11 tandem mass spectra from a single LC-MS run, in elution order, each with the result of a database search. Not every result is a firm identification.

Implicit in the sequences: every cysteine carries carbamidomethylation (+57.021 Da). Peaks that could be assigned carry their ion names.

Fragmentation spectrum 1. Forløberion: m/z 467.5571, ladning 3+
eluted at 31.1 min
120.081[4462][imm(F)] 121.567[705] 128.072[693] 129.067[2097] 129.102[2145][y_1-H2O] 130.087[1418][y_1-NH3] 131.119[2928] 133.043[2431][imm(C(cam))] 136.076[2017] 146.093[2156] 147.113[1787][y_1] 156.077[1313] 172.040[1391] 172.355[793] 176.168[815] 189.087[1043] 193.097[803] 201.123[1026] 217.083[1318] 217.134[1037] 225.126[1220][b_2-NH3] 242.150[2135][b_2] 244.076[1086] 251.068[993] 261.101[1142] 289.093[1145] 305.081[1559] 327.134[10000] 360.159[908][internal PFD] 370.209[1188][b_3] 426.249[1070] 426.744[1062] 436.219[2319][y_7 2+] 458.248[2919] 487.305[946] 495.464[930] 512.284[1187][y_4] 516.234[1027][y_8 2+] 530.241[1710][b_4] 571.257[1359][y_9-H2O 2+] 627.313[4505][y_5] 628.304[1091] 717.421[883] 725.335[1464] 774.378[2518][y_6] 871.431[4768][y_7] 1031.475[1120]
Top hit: LQQCPFDEHVK
Confidence in the match: 0.99
Lower-ranked matches: none in contention

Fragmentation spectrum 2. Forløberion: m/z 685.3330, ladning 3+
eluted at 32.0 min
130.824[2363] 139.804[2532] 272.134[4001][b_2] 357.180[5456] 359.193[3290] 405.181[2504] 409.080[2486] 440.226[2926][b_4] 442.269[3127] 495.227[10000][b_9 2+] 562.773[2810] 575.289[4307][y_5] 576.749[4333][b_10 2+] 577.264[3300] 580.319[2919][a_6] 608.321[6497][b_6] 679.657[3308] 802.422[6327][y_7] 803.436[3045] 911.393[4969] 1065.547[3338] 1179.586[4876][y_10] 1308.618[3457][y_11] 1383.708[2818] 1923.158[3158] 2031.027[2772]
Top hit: RDPAPAHEDYVNLNTGQR selected as M+1
Confidence in the match: 0.99
Lower-ranked matches: none in contention

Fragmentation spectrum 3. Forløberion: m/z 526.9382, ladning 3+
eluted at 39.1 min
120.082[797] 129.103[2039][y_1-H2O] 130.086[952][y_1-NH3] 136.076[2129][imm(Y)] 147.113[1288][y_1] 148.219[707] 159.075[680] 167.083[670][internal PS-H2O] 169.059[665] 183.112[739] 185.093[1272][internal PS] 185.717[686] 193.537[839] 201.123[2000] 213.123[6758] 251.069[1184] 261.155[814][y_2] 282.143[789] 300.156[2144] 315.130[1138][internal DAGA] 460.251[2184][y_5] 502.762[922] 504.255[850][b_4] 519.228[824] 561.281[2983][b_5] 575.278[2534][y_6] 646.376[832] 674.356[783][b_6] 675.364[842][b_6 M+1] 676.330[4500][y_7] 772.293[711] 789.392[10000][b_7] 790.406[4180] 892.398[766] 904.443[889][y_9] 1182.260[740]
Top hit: RYPSGLDITDAGANK selected as M+1
Confidence in the match: 0.99
Lower-ranked matches: none in contention

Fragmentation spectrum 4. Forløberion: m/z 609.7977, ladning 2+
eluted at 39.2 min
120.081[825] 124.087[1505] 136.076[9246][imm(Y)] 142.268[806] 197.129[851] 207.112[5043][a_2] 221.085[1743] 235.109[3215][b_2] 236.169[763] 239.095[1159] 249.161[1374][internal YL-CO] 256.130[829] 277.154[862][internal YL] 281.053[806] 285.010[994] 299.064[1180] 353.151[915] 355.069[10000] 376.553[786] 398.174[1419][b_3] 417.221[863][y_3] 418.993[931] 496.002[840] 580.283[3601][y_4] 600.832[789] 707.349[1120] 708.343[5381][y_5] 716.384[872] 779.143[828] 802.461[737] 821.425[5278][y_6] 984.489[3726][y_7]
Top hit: AYYLQYQNR
Confidence in the match: 0.99
Lower-ranked matches: none in contention

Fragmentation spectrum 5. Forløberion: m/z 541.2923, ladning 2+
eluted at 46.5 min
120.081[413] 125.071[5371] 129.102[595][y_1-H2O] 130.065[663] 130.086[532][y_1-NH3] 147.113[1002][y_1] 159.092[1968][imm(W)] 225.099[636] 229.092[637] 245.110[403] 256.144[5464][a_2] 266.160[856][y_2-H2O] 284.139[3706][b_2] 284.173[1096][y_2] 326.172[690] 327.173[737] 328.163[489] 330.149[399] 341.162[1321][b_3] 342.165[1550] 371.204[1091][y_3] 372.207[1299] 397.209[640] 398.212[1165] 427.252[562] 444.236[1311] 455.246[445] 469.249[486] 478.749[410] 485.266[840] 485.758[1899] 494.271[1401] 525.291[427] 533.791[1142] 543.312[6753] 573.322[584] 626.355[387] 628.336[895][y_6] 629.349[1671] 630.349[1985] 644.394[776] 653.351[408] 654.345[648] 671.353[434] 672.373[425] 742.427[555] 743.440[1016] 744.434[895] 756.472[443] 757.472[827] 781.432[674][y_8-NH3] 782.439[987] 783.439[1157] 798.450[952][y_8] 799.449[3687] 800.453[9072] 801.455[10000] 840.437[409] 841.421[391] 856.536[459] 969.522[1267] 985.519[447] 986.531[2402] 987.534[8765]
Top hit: PWGLGSISHK
Confidence in the match: 0.80
Lower-ranked matches: none in contention

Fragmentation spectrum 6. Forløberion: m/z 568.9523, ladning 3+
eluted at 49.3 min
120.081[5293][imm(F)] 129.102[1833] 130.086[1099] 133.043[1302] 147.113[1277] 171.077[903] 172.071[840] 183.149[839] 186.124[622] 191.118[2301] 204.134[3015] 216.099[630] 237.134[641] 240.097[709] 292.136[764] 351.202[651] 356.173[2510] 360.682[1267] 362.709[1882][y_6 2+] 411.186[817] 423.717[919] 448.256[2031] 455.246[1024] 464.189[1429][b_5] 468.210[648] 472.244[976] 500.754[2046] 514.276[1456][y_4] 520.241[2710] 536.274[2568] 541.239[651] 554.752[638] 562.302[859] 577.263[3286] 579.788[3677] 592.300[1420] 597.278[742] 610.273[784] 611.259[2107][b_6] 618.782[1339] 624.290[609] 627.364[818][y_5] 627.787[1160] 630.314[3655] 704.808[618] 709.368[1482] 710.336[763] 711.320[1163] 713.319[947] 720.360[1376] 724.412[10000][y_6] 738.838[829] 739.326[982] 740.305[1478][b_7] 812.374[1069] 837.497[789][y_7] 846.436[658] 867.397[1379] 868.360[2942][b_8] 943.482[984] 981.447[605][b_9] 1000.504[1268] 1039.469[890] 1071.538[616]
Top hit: HGGPN(deam)FEQLPINQPR
Confidence in the match: 0.95
Lower-ranked matches: none in contention

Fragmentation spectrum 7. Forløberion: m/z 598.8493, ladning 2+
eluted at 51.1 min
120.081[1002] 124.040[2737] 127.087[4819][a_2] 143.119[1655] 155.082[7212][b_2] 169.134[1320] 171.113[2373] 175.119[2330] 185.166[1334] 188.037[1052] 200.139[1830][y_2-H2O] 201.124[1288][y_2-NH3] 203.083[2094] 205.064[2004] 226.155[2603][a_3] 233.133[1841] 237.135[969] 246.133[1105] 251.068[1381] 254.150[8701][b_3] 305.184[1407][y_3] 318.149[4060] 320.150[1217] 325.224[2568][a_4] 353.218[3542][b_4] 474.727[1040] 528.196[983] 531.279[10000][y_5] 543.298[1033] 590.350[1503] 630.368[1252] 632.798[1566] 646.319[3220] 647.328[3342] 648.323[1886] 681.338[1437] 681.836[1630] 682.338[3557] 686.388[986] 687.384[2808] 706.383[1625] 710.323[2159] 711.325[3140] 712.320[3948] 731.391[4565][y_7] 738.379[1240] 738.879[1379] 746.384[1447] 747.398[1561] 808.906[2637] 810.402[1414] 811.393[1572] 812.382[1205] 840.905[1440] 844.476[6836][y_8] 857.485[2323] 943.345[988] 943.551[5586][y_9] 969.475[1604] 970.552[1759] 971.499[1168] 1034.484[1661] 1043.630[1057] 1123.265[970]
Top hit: GPVVISIPESAK
Confidence in the match: 0.99
Lower-ranked matches: none in contention

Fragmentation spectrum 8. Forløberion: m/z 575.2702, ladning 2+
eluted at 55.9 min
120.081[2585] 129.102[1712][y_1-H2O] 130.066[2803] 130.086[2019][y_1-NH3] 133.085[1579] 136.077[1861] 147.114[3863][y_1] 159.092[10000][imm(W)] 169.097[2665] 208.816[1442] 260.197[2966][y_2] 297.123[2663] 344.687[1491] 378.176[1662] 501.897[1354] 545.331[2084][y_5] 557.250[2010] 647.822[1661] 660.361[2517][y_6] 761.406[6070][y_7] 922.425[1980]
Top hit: DSWTDGIDIK
Confidence in the match: 0.90
Lower-ranked matches: none in contention

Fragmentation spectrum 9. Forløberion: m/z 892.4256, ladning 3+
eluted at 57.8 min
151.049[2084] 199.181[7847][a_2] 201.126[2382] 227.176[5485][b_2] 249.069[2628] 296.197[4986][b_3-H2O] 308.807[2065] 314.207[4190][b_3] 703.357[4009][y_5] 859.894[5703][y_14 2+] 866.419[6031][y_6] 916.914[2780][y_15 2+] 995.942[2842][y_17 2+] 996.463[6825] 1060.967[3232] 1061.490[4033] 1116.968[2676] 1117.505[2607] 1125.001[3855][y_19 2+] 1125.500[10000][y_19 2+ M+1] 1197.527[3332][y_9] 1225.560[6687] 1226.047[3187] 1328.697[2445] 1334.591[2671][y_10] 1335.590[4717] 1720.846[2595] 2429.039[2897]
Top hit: LLSLEESANPSSLHDTDYPTW(ox)QR
Confidence in the match: 0.35
Lower-ranked matches: none in contention

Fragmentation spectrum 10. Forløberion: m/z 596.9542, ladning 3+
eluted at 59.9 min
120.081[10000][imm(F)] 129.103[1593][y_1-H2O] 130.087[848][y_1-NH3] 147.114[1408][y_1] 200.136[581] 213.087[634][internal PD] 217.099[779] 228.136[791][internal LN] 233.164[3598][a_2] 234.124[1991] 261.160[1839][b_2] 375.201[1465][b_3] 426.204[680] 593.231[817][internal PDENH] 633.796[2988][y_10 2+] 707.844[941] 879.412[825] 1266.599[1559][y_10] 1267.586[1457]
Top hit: FLNFPDENHWVQNK selected as M+1
Confidence in the match: 0.80
Lower-ranked matches: none in contention

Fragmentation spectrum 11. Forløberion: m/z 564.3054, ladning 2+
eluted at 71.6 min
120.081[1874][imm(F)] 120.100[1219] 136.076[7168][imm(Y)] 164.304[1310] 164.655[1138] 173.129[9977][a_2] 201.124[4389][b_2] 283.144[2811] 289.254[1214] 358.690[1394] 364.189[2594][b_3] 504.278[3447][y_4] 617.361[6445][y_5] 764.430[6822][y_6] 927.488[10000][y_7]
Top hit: SIYFLLTDR
Confidence in the match: 0.99
Lower-ranked matches: none in contention

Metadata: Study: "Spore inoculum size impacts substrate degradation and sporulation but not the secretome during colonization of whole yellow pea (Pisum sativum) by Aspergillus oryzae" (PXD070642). Organisms in this study: Lathyrus oleraceus and Aspergillus oryzae RIB40. The study asks how spore inoculum size affects solid-state fermentation of whole yellow pea by Aspergillus oryzae, grown for 7 days. Aqueous extracts of colonized peas from different inoculum sizes were compared by secretome proteomics, alongside enzyme assays, colonization, biomass loss and sporulation. Aqueous extracts of colonized peas; SDC lysis, TCEP/CAA reduction-alkylation, Lys-C/trypsin digestion, C18 cleanup; nanoLC C18 85 min gradient, Orbitrap Exploris 480 DDA HCD, technical triplicates. Recorded for this sample: material: aqueous extract of colonized pea; time: 7 days; medium: whole yellow pea (solid-state fermentation). Digestion was done with trypsin. Data were collected on Orbitrap Exploris 480.